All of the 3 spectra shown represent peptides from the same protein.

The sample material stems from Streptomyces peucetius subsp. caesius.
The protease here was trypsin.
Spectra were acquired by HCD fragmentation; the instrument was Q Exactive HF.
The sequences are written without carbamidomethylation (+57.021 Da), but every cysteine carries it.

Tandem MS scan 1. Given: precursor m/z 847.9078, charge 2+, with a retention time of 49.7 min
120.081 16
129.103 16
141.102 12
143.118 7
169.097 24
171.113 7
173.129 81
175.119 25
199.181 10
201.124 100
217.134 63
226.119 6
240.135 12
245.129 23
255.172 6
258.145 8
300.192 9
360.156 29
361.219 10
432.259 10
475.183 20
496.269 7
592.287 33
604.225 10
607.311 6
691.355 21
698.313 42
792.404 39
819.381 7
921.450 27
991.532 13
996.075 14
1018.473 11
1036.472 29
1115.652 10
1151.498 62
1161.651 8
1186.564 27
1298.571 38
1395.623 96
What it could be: {"SLVPFDDETVCASVR": "very high, 99%"}
Ion assignments:
| m/z | ion |
|---|---|
| 120.081 | imm(F) |
| 173.129 | a2 |
| 175.119 | y1 |
| 201.124 | b2 |
| 217.134 | internal PF-CO |
| 240.135 | internal ASV-H2O |
| 245.129 | internal PF |
| 258.145 | internal ASV |
| 300.192 | b3 |
| 360.156 | internal PFD |
| 361.219 | y3 |
| 432.259 | y4 |
| 475.183 | internal PFDD |
| 592.287 | y5 |
| 604.225 | internal PFDDE |
| 691.355 | y6 |
| 698.313 | y12++ |
| 792.404 | y7 |
| 921.450 | y8 |
| 1036.472 | y9 |
| 1151.498 | y10 |
| 1298.571 | y11 |
| 1395.623 | y12 |

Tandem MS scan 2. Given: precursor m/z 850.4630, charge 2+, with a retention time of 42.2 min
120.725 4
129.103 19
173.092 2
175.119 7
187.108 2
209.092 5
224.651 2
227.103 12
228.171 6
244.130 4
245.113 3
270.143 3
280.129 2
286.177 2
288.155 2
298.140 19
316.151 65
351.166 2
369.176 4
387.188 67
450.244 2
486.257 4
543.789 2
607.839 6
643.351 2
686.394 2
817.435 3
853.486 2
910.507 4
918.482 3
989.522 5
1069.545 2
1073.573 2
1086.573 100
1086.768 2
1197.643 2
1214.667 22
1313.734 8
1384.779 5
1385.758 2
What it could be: {"[Acetyl]-TTAAVKPATMAQALQR": "very high, 99%"}
Ion assignments:
| m/z | ion |
|---|---|
| 173.092 | internal TA |
| 175.119 | y1 |
| 227.103 | b2-H2O |
| 228.171 | internal VK |
| 244.130 | internal TAA |
| 245.113 | b2 |
| 270.143 | internal PAT |
| 288.155 | a3 |
| 298.140 | b3-H2O |
| 316.151 | b3 |
| 369.176 | b4-H2O |
| 387.188 | b4 |
| 486.257 | b5 |
| 543.789 | y10++ |
| 607.839 | y11++ |
| 686.394 | y6 |
| 817.435 | y7 |
| 918.482 | y8 |
| 989.522 | y9 |
| 1069.545 | y10-NH3 |
| 1086.573 | y10 |
| 1197.643 | y11-NH3 |
| 1214.667 | y11 |
| 1313.734 | y12 |
| 1384.779 | y13 |

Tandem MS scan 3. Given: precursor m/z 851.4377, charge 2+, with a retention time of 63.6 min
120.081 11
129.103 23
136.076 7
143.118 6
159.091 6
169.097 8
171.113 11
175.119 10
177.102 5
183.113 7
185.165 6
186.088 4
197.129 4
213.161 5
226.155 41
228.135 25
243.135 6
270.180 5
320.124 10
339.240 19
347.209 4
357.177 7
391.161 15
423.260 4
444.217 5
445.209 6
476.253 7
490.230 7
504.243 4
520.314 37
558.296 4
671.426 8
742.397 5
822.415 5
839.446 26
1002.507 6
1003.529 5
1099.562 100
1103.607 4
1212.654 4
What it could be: {"VAGFDIPYPPPMLER": "very high, 99%"}
Ion assignments:
| m/z | ion |
|---|---|
| 120.081 | imm(F) |
| 136.076 | imm(Y) |
| 143.118 | a2 |
| 171.113 | b2 |
| 175.119 | y1 |
| 228.135 | b3 |
| 243.135 | internal LE |
| 320.124 | internal GFD |
| 391.161 | internal AGFD |
| 490.230 | b5 |
| 742.397 | y6 |
| 822.415 | y7-NH3 |
| 839.446 | y7 |
| 1002.507 | y8 |
| 1099.562 | y9 |
| 1212.654 | y10 |

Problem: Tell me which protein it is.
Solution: 3-methyl-2-oxobutanoate dehydrogenase (2-methylpropanoyl-transferring) (OGH68_18885, A0ABY6I8L4).

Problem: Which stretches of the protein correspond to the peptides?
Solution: TTAAVKPATMAQALQR (2-17), SLVPFDDETVCASVR (244-258), VAGFDIPYPPPMLER (298-312).

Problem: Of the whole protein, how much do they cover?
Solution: They account for 46 of the protein's 334 residues (14%).